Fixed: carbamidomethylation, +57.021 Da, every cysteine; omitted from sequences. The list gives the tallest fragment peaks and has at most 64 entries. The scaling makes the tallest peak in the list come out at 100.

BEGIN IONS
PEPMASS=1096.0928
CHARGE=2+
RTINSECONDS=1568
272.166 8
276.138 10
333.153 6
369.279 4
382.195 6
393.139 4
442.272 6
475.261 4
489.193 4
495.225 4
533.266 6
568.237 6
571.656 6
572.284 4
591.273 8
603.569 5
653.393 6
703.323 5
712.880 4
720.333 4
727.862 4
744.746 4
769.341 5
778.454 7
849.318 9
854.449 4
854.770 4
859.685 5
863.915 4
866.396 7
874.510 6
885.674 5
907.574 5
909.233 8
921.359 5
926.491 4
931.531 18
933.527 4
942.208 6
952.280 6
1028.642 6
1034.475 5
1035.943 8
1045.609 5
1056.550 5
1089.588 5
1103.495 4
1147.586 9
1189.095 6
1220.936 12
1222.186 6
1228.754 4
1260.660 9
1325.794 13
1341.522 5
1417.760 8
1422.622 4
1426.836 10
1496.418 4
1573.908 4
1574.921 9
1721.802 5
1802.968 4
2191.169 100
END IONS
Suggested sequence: GFAIGGDFTPALIGVGYIIGPR [almost certain]
Theoretical neutral mass: 2190.1837 Da | Precursor mass error: -5.8 ppm | Explained intensity: 44% | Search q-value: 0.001 | Species: Halobacterium salinarum | Order not fixed by the main ion series: G1-A3, G5-D7, V15-I18, I19-R22
Fragment assignments:
| m/z | ion |
|---|---|
| 442.272 | y4 |
| 874.510 | y8 |
| 931.531 | y9 |
| 1228.754 | y12 |
| 1325.794 | y13 |
| 1426.836 | y14 |
| 1573.908 | y15 |
| 1802.968 | y18 |
| 276.138 | b3 |
| 866.396 | b9 |
| 1034.475 | b11 |
| 1147.586 | b12 |
| 1260.660 | b13 |
| 778.454 | y15-18(2+) |
| 2191.169 | parent |

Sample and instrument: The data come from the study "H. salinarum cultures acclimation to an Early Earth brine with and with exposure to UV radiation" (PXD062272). The sample material stems from Halobacterium salinarum NRC-1. The sample: strain: NRC-1; material: cell envelope extract; extract: cell envelope proteins, tryptic digest. The digest was prepared with trypsin. Spectra were acquired on maXis.